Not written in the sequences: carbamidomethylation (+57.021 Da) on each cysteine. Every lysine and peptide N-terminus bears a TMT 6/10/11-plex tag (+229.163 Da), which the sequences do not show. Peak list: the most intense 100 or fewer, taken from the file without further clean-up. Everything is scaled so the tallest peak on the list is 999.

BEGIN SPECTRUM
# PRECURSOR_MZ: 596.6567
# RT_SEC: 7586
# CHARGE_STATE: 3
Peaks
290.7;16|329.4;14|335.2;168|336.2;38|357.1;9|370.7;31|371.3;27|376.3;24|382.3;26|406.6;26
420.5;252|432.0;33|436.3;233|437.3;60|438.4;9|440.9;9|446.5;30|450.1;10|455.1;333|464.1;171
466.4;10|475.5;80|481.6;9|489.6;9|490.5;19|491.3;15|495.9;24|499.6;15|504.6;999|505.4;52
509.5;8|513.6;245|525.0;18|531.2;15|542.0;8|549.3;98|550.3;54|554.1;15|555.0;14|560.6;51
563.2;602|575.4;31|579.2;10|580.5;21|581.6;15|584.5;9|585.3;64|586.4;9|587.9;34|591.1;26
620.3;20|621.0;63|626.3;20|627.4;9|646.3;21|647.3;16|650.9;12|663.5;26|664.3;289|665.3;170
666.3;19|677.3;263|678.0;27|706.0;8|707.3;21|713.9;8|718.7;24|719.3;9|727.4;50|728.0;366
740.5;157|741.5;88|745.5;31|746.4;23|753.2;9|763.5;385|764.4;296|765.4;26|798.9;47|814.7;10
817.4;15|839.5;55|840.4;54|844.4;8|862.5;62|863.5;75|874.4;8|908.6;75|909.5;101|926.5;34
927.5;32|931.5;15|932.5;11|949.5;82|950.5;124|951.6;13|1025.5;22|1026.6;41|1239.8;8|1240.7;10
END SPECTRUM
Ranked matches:
  VPT[Formyl]ANVSVVDLTCR, strong
Mods: formylation on T3
Calculated monoisotopic mass: 1786.9450 Da
Mass error: +1.8 ppm
Explained intensity: 67%
Bonds covered: 9 of 13
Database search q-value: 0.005
Protein's organism: Homo sapiens
Observed mass: 1786.948 Da
Peaks accounted for: y2 (335.2), y3 (436.3), y4 (549.3), y5 (664.3), y6 (763.5), y6++ (382.3), y7 (862.5), y8 (949.5), y8++ (475.5), b4 (626.3), b5 (740.5), b6 (839.5), b6++ (420.5), b7 (926.5), b7++ (464.1), b8 (1025.5), b8++ (513.6), b9++ (563.2), b11++ (677.3), y5-H2O (646.3), y6-H2O (745.5), b7-H2O (908.6), b7-NH3 (909.5), b7-H2O++ (455.1), b8-H2O++ (504.6), y3 isotope (437.3), b4 isotope (627.4), b5 isotope (741.5)

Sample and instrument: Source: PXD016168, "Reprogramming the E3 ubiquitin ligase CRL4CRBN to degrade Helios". Species sampled: Homo sapiens. The study develops small-molecule molecular glues that reprogram the CRL4-CRBN E3 ligase to degrade the Treg transcription factor Helios. Global proteomics in Jurkat cells treated with DMSO (triplicate) or 1 µM of compound ALV1 or ALV2 for 4 hours assesses degradation selectivity, with all conditions multiplexed in one TMT 11-plex pool analysed as 24 fractions. Experimental condition: run type: fraction series; strain: Jurkat; material: cells; health: T-cell acute lymphoblastic leukemia cell line; time: 4 hours; tmt channels: vehicle (DMSO) x3, ALV1 1 µM, ALV2 1 µM; fraction: 11. Digested with trypsin. MS2 spectra: CID, acquired on Orbitrap Fusion Lumos. Fragment tolerance: 0.5 m/z.